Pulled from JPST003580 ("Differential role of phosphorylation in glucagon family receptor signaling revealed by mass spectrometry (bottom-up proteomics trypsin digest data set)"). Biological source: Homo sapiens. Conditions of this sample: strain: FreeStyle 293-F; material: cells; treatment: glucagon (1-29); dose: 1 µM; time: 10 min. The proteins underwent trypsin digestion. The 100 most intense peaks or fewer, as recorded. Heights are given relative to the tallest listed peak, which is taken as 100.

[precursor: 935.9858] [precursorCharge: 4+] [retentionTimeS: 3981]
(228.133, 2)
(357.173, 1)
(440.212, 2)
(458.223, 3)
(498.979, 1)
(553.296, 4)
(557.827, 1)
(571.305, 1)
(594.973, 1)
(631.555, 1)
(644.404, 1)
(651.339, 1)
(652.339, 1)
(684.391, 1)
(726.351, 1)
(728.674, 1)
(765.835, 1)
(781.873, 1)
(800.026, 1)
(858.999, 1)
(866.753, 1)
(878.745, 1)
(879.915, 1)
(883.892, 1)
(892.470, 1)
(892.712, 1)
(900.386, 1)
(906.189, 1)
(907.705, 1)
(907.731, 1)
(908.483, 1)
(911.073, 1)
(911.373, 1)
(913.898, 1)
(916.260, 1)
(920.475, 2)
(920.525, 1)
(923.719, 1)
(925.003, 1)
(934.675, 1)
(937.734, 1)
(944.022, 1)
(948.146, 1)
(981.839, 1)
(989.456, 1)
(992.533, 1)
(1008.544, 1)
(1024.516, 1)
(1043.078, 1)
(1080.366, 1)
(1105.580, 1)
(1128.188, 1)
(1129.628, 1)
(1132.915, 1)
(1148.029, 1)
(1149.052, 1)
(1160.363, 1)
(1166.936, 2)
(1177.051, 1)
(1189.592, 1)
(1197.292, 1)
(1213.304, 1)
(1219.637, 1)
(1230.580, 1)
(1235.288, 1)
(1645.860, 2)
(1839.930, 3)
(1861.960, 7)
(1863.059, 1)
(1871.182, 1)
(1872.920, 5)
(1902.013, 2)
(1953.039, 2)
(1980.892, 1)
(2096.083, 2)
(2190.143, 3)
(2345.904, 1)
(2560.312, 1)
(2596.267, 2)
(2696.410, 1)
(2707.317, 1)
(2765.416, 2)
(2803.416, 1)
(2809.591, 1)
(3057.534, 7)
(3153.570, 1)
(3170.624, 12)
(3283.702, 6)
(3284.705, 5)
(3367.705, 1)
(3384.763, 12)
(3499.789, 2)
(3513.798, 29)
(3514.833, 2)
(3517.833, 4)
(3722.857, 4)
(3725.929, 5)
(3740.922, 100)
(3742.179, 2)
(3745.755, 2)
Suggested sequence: NIETIINTFHQYSVKLGHPDTLNQGEFKELVR
Conf.: high, 90%
Mods: none | Calculated monoisotopic mass: 3739.9322 Da | Intensity explained: 71% | Bonds covered: 14 of 31 | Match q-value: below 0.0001 | Protein: Protein S100-A9 (S100A9, P06702) | Precursor neutral mass: 3739.914 Da
Peaks accounted for:
m/z 228.133: b2
m/z 357.173: b3
m/z 440.212: b4-H2O
m/z 458.223: b4
m/z 553.296: y9++
m/z 571.305: b5
m/z 594.973: y15+++
m/z 644.404: y5
m/z 684.391: b6
m/z 920.475: y16++
m/z 920.525: y7
m/z 948.146: y24+++
m/z 981.839: y25+++
m/z 1219.637: y10
m/z 1645.860: y14
m/z 1839.930: y16
m/z 1902.013: b16
m/z 2096.083: b18
m/z 2803.416: b25-H2O
m/z 3057.534: y26
m/z 3153.570: y27-NH3
m/z 3170.624: y27
m/z 3283.702: y28
m/z 3284.705: y28 M+1
m/z 3367.705: y29-NH3
m/z 3384.763: y29
m/z 3513.798: y30
m/z 3740.922: precursor